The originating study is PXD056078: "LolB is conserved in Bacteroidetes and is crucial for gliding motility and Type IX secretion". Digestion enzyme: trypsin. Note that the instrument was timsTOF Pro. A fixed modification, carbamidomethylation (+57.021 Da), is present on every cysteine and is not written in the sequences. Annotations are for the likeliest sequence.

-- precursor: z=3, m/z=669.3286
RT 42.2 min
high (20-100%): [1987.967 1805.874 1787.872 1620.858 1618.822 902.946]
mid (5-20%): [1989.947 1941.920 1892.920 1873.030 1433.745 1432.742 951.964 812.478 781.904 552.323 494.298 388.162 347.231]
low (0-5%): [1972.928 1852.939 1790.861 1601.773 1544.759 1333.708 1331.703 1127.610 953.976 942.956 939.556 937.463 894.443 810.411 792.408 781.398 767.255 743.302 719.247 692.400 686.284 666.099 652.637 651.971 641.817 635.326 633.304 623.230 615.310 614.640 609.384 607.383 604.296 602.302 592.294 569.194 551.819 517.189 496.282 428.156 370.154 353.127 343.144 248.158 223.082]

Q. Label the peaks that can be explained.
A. 248.16 -> y2, 347.23 -> y3, 370.15 -> b3-H2O, 388.16 -> b3, 428.16 -> b4-NH3, 494.30 -> y4, 551.82 -> y9 2+, 602.30 -> y15 3+, 607.38 -> y5, 781.40 -> y13 2+, 894.44 -> y15-NH3 2+, 902.95 -> y15 2+, 937.46 -> y16-H2O 2+, 939.56 -> y8, 1331.70 -> y11, 1432.74 -> y12, 1433.75 -> y12 iso1, 1544.76 -> y13-NH3, 1601.77 -> y14-NH3, 1618.82 -> y14, 1787.87 -> y15-NH3

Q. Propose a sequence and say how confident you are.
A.
#1 NSWGETNDYKGFLFVTK (near certain)